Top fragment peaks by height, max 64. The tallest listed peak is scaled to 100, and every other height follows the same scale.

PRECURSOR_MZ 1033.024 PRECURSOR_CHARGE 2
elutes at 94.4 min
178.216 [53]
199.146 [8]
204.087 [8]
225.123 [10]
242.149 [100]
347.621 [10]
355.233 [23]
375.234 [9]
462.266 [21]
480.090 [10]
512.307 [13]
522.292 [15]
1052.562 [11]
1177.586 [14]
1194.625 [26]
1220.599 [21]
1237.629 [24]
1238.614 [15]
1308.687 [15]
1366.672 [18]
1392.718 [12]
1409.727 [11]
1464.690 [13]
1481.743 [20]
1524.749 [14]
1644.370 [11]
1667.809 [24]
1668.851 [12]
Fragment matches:
  1052.56 y8
  1237.63 y10
  1308.69 y11
  1409.73 y12
  1524.75 y13
  242.15 b2
  355.23 b3
  1220.60 y10-NH3
  1392.72 y12-NH3
  225.12 b2-NH3
ID: LQIWDTAGQE(+57.02)SFRSITR (prob. 35%)
Measured neutral mass: 2064.033 Da

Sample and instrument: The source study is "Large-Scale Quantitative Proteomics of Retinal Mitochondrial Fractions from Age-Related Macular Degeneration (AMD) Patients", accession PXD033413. Sample source (organism): Homo sapiens. Experimental condition: material: retinal pigment epithelium, organelle-enriched fraction; clinical group: early AMD (Minnesota Grading System stage 2). Protein digestion was performed with trypsin. Spectra were acquired on Orbitrap Fusion Lumos.